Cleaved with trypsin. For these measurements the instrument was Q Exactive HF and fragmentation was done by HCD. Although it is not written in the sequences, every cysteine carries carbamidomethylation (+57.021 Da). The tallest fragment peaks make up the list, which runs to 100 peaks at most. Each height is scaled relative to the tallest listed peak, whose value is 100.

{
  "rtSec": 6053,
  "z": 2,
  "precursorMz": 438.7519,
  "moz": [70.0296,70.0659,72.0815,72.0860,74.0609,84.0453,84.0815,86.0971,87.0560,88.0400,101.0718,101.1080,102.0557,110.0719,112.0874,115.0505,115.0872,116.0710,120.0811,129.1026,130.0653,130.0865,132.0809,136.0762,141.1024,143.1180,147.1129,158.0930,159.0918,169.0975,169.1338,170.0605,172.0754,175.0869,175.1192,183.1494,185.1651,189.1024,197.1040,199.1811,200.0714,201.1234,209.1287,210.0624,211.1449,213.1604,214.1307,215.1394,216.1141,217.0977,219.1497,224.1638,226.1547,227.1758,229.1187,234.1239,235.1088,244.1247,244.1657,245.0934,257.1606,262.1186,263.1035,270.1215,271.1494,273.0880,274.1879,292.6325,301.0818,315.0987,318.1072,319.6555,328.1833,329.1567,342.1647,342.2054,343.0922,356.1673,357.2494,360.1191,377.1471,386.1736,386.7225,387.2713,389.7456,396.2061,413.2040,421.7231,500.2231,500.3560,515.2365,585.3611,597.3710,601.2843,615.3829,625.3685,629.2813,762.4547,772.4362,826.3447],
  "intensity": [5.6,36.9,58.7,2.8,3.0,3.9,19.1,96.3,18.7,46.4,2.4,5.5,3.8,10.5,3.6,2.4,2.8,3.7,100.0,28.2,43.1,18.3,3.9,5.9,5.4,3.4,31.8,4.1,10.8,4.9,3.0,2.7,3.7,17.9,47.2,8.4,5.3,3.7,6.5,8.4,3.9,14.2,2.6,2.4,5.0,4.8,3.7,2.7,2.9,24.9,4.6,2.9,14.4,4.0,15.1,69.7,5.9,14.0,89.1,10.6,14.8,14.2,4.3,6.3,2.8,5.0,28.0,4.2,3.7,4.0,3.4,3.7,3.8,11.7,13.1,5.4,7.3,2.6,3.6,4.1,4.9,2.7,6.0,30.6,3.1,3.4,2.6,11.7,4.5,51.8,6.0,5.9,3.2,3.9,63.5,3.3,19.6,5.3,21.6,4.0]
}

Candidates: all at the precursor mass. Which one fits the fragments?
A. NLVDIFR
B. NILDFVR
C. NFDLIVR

C; NFDLIVR.

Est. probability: 0.99
Fragment ions: immonium F 120.0811, immonium L/I 86.0971, a2 234.1239, y5 615.3829, immonium V 72.0815, y4 500.3560, y1 175.1192, immonium D 88.0400, y3 387.2713, y2 274.1879, a1 87.0560, int. DL 229.1187, y2-NH3 257.1606, b2 262.1186, int. DL-CO 201.1234, b2-NH3 245.0934, int. LI-CO 199.1811, int. FD-CO 235.1088, int. DLI 342.2054, y6 762.4547, int. IV-CO 185.1651, b3 377.1471, int. IV 213.1604, int. FD 263.1035, y1-NH3 158.0930, b3-NH3 360.1191, int. LI 227.1758, immonium R-NH3 112.0874, y5-H2O 597.3710
Probably mixed in: GRDWNVDLIPK (3+), giving y1 147.1129, b2 214.1307, y2 244.1657, b3 329.1567, y3 357.2494, b4 515.2365, y5 585.3611, b5 629.2813